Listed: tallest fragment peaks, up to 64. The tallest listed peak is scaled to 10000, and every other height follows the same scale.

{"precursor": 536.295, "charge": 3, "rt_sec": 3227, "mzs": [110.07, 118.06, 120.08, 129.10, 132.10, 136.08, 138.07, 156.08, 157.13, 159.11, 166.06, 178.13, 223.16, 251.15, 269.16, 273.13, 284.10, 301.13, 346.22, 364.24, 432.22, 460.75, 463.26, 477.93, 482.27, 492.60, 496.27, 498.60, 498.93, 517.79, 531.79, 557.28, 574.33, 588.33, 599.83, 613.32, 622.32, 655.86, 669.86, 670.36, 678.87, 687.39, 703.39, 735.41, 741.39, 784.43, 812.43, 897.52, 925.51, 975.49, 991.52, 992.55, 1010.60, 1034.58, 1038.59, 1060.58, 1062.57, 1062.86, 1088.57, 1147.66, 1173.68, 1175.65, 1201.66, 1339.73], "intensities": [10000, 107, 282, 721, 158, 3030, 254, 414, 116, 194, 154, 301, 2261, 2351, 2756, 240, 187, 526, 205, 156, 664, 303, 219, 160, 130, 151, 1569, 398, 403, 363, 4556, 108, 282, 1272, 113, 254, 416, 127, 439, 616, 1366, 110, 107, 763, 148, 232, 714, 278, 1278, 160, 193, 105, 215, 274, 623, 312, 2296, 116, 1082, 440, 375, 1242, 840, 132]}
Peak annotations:
132.10 y1 +L
269.16 y2 +H
432.22 y3 +Y
687.39 y6 +AAI
622.32 y11++
678.87 y12++ +I
735.41 y13++ +L
251.15 b2 +HL
364.24 b3 +I
460.75 b8++
991.52 b9 +A
496.27 b9++
1062.57 b10 +A
531.79 b10++
1175.65 b11 +I
588.33 b11++
669.86 b12++ +Y
613.32 y11-H2O++
670.36 y12-NH3++
346.22 b3-H2O
703.39 b6-NH3
223.16 a2
1034.58 a10
1147.66 a11
273.13 internal YH-CO
301.13 internal YH
110.07 immonium H
136.08 immonium Y
Possible identities: {"HLIAREAEAAIYHL": 0.99}
Modifications: none
Explained intensity: 77%
Backbone bonds with an ion: 9 of 13
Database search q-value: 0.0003
From protein: Pyruvate kinase PKM (PKM, P14618)
Residues: 379-392
Neutral mass: 1605.863 Da

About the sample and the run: Species in the dataset: Escherichia coli and Homo sapiens. Experimental condition: strain: A549; material: cells. No protease digestion was performed before the peptides were measured. Instrument used: Orbitrap Exploris 480. Fragmentation used: HCD.